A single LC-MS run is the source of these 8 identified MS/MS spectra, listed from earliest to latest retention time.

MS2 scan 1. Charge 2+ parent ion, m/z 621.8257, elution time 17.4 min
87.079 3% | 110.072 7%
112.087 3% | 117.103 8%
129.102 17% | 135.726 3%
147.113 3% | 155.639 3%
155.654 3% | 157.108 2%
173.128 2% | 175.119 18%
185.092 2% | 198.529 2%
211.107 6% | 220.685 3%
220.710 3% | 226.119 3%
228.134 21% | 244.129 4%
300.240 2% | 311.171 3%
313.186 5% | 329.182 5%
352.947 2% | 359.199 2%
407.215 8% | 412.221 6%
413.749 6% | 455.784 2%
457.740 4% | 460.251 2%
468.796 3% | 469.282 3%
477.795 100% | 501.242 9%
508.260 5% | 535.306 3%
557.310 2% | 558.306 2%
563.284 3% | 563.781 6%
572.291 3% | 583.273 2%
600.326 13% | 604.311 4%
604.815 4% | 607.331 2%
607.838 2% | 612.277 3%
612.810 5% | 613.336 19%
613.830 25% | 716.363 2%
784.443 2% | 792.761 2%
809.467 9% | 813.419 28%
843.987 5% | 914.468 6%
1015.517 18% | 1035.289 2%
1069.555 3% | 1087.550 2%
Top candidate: VQTTPSKPGGDR 99%
Elemental formula: C51H87N17O19
Mass error: +0.3 ppm
Taxon: Homo sapiens
Peak annotations: 813.42 -> y8, 228.13 -> b2, 175.12 -> y1, 1015.52 -> y10, 501.24 -> y5, 407.22 -> y8(2+), 563.78 -> y11-NH3(2+), 412.22 -> b4-H2O, 914.47 -> y9, 211.11 -> b2-NH3, 313.19 -> internal-PSK, 508.26 -> y10(2+), 329.18 -> b3, 457.74 -> y9(2+), 112.09 -> imm. R-NH3, 572.29 -> y11(2+), 311.17 -> b3-H2O, 563.28 -> y11-H2O(2+), 716.36 -> y7, 157.11 -> y1-H2O

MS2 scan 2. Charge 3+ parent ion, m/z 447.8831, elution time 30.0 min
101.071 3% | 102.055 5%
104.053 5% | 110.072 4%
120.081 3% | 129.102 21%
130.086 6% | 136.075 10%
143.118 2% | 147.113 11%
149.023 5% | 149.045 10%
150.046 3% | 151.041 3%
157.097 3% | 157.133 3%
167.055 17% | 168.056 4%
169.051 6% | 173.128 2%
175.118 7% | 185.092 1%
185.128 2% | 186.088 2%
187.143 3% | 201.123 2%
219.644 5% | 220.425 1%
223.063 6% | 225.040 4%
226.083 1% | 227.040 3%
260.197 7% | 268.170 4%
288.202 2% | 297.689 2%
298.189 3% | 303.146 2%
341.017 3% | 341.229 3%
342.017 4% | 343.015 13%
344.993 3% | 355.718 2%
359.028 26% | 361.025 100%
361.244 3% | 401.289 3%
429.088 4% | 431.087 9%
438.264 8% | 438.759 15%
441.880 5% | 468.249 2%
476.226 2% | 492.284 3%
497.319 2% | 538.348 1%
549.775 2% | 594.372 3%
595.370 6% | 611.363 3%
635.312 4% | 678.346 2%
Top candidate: QDYKEGEMTLK 90%
Elemental formula: C57H92N14O21S
Mass error: -0.6 ppm
Taxon: Homo sapiens
Peak annotations: 129.10 -> y1-H2O, 147.11 -> y1, 136.08 -> imm. Y, 260.20 -> y2, 130.09 -> y1-NH3, 102.06 -> imm. E, 441.88 -> p-H2O(3+), 104.05 -> imm. M, 361.24 -> y3, 101.07 -> a1, 492.28 -> y4, 678.35 -> y6, 468.25 -> y8(2+), 549.78 -> y9(2+), 226.08 -> b2-H2O

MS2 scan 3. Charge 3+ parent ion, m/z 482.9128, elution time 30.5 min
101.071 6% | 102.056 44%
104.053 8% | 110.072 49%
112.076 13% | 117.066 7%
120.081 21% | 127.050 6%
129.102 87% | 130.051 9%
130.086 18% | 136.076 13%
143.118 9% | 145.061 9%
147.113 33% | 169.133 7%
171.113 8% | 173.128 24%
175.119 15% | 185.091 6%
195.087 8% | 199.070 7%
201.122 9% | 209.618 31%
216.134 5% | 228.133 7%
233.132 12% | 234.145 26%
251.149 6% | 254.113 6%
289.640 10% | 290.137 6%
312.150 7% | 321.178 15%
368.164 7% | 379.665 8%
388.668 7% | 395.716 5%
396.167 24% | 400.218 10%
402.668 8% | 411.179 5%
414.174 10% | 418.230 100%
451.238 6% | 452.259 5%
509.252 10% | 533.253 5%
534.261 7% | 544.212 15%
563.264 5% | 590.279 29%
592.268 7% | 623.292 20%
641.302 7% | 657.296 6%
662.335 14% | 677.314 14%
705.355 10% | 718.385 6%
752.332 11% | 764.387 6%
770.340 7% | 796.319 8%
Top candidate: HGFSDIKVEDTAK 99%
Elemental formula: C63H99N17O22
Mass error: +1.0 ppm
Taxon: Homo sapiens
Peak annotations: 129.10 -> y1-H2O, 110.07 -> imm. H, 102.06 -> imm. E, 147.11 -> y1, 120.08 -> imm. F, 130.09 -> y1-NH3, 544.21 -> b5, 662.34 -> y6, 201.12 -> y2-NH3, 195.09 -> b2, 657.30 -> b6, 563.26 -> y5, 395.72 -> y7(2+), 452.26 -> y8(2+), 411.18 -> b4-H2O
Likely also present: EFHLNESGDPSSK, charge 3, m/z 482.89; its peaks: 234.15 -> y2, 321.18 -> y3, 414.17 -> b3, 418.23 -> y4, 533.25 -> y5, 590.28 -> y6, 641.30 -> b5, 770.34 -> b6

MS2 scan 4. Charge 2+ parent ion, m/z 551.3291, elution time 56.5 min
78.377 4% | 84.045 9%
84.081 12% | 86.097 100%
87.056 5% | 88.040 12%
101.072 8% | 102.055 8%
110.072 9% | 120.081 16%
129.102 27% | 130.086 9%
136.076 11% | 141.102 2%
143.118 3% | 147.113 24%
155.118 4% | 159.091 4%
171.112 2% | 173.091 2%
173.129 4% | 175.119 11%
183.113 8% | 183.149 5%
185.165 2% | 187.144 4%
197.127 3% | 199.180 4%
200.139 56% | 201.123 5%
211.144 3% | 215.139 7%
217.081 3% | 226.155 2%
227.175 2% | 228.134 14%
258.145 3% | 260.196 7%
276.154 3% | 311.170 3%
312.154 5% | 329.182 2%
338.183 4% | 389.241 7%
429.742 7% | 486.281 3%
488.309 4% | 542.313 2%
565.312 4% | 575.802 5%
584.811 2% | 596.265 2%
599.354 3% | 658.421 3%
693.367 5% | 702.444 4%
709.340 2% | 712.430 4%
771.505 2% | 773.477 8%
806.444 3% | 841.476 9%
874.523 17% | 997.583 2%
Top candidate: NLTATLVLEK 99%
Elemental formula: C49H88N12O16
Mass error: -0.4 ppm
Taxon: Homo sapiens
Peak annotations: 86.10 -> imm. L/I, 200.14 -> a2, 129.10 -> y1-H2O, 147.11 -> y1, 874.52 -> y8, 228.13 -> b2, 84.08 -> imm. K-NH3, 84.05 -> imm. E-H2O, 130.09 -> y1-NH3, 773.48 -> y7, 102.06 -> imm. E, 389.24 -> y3, 215.14 -> internal-LT, 312.15 -> b3-NH3, 87.06 -> a1, 187.14 -> internal-LT-CO, 702.44 -> y6, 488.31 -> y4, 276.15 -> y2, 197.13 -> internal-LT-H2O, 311.17 -> b3-H2O, 258.15 -> y2-H2O, 329.18 -> b3, 173.09 -> internal-TA

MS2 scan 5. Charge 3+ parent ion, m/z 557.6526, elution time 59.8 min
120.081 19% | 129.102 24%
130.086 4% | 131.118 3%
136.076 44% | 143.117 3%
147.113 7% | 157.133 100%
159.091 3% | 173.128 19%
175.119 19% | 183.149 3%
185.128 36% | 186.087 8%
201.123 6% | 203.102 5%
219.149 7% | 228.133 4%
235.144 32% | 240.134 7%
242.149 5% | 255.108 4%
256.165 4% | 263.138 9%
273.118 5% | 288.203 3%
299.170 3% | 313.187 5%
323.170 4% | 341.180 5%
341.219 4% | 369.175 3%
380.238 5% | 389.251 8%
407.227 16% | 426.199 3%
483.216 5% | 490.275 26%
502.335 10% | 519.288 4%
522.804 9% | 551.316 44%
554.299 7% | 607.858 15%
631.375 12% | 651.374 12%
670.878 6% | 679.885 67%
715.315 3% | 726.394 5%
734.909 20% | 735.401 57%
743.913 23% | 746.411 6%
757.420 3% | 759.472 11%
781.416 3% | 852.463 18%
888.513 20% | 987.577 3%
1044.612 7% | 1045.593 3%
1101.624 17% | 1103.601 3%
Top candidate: ALQGSLGGVEKELTLR 99%
Elemental formula: C72H127N21O24
Mass error: -0.2 ppm
Taxon: Homo sapiens
Peak annotations: 157.13 -> a2, 679.89 -> y13(2+), 735.40 -> y14-NH3(2+), 551.32 -> y10(2+), 185.13 -> b2, 743.91 -> y14(2+), 734.91 -> y14-H2O(2+), 888.51 -> y7, 173.13 -> internal-SL-CO, 175.12 -> y1, 1101.62 -> y10, 607.86 -> y11(2+), 631.38 -> y5, 651.37 -> y12(2+), 759.47 -> y6, 502.34 -> y4, 522.80 -> y9(2+), 186.09 -> internal-QG, 389.25 -> y3, 1044.61 -> y9, 201.12 -> internal-SL, 670.88 -> y13-H2O(2+), 313.19 -> b3, 242.15 -> internal-LQ, 273.12 -> internal-QGS, 380.24 -> y6(2+), 228.13 -> internal-LGG, 255.11 -> internal-QGS-H2O, 288.20 -> y2, 987.58 -> y8, 299.17 -> internal-LQG

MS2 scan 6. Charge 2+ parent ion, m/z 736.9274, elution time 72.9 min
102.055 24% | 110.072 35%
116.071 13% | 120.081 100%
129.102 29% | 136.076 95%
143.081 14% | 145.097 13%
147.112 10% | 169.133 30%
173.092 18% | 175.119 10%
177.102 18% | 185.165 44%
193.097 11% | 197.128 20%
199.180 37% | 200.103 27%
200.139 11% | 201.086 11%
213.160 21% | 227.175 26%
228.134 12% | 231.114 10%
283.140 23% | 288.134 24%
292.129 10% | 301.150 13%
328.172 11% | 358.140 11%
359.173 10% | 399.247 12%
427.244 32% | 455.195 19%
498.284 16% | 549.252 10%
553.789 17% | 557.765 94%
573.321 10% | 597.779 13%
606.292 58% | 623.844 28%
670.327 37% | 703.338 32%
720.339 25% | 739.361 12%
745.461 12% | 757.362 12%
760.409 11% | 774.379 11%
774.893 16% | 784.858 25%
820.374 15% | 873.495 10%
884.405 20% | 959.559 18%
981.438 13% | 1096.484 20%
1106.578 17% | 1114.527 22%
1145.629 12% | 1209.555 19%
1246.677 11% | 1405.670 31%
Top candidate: LLTWDVKDTLLR 90%
Elemental formula: C68H113N17O19
Mass error: +0.3 ppm
Taxon: Homo sapiens
Peak annotations: 199.18 -> a2, 623.84 -> y10(2+), 227.18 -> b2, 959.56 -> y8, 1145.63 -> y9, 745.46 -> y6, 1246.68 -> y10, 175.12 -> y1, 573.32 -> y9(2+)

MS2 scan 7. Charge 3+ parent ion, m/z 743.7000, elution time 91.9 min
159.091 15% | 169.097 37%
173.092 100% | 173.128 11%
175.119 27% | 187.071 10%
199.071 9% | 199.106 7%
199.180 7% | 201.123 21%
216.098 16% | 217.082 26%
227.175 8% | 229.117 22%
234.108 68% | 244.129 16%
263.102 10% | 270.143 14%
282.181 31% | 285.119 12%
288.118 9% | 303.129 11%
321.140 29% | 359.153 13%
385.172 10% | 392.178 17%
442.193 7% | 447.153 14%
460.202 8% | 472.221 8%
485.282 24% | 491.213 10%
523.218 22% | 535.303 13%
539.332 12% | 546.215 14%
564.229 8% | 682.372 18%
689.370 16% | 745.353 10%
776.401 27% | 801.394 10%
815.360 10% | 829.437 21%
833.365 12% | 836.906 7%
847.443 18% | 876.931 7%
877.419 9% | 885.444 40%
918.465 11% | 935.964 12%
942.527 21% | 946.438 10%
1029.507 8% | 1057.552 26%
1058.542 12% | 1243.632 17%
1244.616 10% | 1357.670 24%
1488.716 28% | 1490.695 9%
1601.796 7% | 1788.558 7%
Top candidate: TAADTPAIMNWDLFFTMKR 99%
Elemental formula: C101H153N25O28S2
Mass error: +1.0 ppm
Taxon: Homo sapiens
Peak annotations: 173.09 -> b2, 885.44 -> y14(2+), 282.18 -> internal-PAI, 1488.72 -> y11, 175.12 -> y1, 1057.55 -> y8, 1357.67 -> y10, 829.44 -> y6, 942.53 -> y7, 682.37 -> y5, 1243.63 -> y9, 244.13 -> b3, 159.09 -> imm. W, 270.14 -> internal-TPA, 535.30 -> y4, 359.15 -> b4, 935.96 -> y15(2+), 801.39 -> y12(2+), 385.17 -> internal-ADTP, 288.12 -> internal-ADT, 460.20 -> b5, 876.93 -> y14-NH3(2+), 442.19 -> b5-H2O, 1601.80 -> y12, 836.91 -> y13(2+)
Likely also present: IDFDSVSSIMASSQ, charge 2, m/z 743.84; its peaks: 229.12 -> b2, 234.11 -> y2, 321.14 -> y3, 392.18 -> y4, 491.21 -> b4, 523.22 -> y5

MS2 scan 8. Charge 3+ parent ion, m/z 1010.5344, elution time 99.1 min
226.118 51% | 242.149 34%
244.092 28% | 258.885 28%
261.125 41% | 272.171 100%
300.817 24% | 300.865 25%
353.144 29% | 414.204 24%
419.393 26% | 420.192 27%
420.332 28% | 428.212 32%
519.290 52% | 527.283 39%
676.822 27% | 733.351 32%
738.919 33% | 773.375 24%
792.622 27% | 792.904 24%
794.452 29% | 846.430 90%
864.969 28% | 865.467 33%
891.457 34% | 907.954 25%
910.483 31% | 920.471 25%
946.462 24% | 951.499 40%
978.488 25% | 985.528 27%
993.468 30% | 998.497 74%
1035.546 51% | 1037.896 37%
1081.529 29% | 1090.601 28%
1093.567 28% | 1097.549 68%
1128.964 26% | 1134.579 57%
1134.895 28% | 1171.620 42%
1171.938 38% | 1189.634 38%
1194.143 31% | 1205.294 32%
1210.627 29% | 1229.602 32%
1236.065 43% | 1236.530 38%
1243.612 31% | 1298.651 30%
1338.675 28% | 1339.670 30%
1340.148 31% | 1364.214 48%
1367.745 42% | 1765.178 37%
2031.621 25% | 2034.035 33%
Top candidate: MRQSGAFLSTSEGLILQLVGDAVHPQFK 90%
Elemental formula: C135H217N37O40S
Mass error: +0.3 ppm
Taxon: Homo sapiens
Peak annotations: 846.43 -> b16(2+), 998.50 -> y9, 519.29 -> y4, 891.46 -> b8, 733.35 -> b14(2+), 910.48 -> b17(2+), 1093.57 -> b21-H2O(2+), 676.82 -> b13(2+), 978.49 -> b9

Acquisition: Biological source: Homo sapiens. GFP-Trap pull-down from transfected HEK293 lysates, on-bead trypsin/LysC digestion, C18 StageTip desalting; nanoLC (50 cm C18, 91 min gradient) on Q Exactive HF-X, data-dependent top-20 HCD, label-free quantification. The sample: strain: HEK293; material: cell lysate; extract: GFP-Trap affinity pull-down. The enzyme used for digestion was trypsin. Mass spectrometer: Q Exactive HF-X. Fragmentation method: HCD.